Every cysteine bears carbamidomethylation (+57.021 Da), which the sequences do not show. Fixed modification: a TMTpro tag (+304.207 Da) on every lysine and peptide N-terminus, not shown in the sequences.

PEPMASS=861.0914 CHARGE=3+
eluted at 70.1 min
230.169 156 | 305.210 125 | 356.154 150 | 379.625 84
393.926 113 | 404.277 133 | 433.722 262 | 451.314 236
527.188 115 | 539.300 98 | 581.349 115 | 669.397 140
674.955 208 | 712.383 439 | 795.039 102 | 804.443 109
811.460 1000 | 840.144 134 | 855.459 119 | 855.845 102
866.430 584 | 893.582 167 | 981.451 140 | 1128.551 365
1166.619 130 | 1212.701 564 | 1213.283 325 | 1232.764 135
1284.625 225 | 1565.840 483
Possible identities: {"YIMVPSGNMGVFDPTEIHNR": 0.90}
Modifications: only the fixed ones
Elemental formula: C108[13C]7H178N28[15N]2O33S2
Precursor mass error: -10.3 ppm
Intensity explained: 51%
Cleavages seen: 9 of 19
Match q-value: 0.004
Order not shown by the fragments: Y1-I2, P5-N8, G10-V11, P14-E16, I17-R20
Assigned peaks:
230.169 156 (?) | 305.210 125 (tag ion) | 356.154 150 (internal PSGN) | 379.625 84 (?)
393.926 113 (?) | 404.277 133 (?) | 433.722 262 (y7 2+) | 451.314 236 (?)
527.188 115 (?) | 539.300 98 (y4) | 581.349 115 (b2) | 669.397 140 (?)
674.955 208 (?) | 712.383 439 (b3) | 795.039 102 (?) | 804.443 109 (?)
811.460 1000 (b4) | 840.144 134 (?) | 855.459 119 (?) | 855.845 102 (?)
866.430 584 (y7) | 893.582 167 (?) | 981.451 140 (y8) | 1128.551 365 (y9)
1166.619 130 (b8) | 1212.701 564 (?) | 1213.283 325 (?) | 1232.764 135 (?)
1284.625 225 (y11) | 1565.840 483 (?)

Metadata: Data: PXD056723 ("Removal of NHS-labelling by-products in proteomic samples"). The study's record names Homo sapiens and Bos taurus. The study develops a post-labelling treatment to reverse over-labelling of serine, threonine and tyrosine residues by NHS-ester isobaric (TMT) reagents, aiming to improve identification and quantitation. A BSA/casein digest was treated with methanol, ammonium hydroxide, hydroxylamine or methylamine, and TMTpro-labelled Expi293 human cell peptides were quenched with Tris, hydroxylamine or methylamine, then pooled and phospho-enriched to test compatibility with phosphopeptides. Conditions of this sample: strain: Expi293; material: cell line tryptic peptides; treatment: Tris quench. Protein digestion was performed with trypsin. Fragmentation: HCD; instrument: Orbitrap Ascend.